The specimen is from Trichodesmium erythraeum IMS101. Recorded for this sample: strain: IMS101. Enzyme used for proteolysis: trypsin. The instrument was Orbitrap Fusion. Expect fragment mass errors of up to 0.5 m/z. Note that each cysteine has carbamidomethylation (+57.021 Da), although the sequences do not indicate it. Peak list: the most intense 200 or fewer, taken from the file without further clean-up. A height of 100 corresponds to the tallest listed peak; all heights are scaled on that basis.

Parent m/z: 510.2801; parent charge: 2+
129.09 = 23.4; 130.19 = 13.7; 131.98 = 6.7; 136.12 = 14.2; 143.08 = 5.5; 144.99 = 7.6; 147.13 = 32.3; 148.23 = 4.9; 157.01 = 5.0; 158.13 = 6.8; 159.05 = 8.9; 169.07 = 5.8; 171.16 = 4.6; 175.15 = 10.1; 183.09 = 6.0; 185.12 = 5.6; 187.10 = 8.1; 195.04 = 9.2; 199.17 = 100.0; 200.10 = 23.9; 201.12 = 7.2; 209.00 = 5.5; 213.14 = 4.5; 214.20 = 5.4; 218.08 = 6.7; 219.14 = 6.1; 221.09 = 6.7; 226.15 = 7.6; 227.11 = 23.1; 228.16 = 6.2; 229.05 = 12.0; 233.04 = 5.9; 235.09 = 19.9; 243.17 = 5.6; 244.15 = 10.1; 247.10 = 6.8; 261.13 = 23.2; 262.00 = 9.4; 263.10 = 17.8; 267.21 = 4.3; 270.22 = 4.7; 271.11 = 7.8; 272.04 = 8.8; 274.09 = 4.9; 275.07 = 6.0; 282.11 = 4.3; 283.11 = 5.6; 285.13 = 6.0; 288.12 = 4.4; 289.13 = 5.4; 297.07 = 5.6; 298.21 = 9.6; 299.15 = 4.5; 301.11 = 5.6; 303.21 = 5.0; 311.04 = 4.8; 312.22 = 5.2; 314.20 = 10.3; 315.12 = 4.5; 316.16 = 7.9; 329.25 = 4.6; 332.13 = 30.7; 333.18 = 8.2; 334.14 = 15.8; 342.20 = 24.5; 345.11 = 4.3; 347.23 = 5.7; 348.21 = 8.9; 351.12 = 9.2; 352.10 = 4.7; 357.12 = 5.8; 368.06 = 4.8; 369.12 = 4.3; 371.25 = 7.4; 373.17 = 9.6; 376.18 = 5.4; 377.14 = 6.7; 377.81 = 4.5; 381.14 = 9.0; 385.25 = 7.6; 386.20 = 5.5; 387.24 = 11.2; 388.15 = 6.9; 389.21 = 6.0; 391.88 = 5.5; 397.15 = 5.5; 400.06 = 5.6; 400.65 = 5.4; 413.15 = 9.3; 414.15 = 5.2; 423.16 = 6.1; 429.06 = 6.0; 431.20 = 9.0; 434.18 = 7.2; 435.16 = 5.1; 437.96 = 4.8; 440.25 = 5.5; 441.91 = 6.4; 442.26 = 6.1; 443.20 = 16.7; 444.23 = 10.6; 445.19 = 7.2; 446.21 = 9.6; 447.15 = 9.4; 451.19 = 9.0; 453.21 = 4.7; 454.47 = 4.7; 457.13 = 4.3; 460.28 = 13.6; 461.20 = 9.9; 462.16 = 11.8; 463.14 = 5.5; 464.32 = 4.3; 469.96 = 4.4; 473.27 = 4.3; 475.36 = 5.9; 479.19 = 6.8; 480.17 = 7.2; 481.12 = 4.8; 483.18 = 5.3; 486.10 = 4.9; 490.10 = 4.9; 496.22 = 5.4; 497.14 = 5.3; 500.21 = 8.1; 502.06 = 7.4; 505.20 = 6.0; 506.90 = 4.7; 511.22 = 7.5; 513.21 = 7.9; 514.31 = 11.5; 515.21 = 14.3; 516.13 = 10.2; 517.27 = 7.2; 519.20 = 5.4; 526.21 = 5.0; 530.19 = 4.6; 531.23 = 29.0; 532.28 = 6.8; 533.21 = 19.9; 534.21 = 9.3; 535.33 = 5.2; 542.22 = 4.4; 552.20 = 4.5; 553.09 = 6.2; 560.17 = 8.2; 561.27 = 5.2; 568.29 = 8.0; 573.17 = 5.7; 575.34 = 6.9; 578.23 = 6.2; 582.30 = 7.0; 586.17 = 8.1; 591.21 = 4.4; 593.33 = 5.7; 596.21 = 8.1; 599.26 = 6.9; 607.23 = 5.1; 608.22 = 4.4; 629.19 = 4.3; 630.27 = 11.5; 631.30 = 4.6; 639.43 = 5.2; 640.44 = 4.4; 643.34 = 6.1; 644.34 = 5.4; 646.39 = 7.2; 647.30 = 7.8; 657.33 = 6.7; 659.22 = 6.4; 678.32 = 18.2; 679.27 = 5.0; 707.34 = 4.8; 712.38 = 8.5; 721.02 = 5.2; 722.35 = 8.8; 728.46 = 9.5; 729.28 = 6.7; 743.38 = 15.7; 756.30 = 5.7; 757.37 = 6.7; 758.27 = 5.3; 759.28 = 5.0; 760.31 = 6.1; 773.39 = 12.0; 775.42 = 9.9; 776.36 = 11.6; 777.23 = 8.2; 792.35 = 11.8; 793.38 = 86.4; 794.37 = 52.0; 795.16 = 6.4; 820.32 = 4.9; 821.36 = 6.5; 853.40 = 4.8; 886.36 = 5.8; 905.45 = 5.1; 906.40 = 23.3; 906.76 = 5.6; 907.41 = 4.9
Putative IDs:
1. LLDFAQANK, confident
Precursor error: +0.9 ppm
Cleavages seen: 8 of 8
Protein: DegT/DnrJ/EryC1/StrS aminotransferase (Tery_2694, Q111E1)
Species: Trichodesmium erythraeum
Precursor neutral mass: 1018.546 Da
Ion assignments: y1-H2O 129.09, y1 147.13, a2 199.17, b2 227.11, y2-NH3 244.15, y2 261.13, a3 or y3-H2O 314.20, y3 332.13, b3 342.20, y4-NH3 443.20, y4 460.28, y5 531.23, b5-H2O 542.22, y6 678.32, y6 13C 679.27, y7-NH3 776.36, y7 793.38, y7 13C 794.37, y8 906.40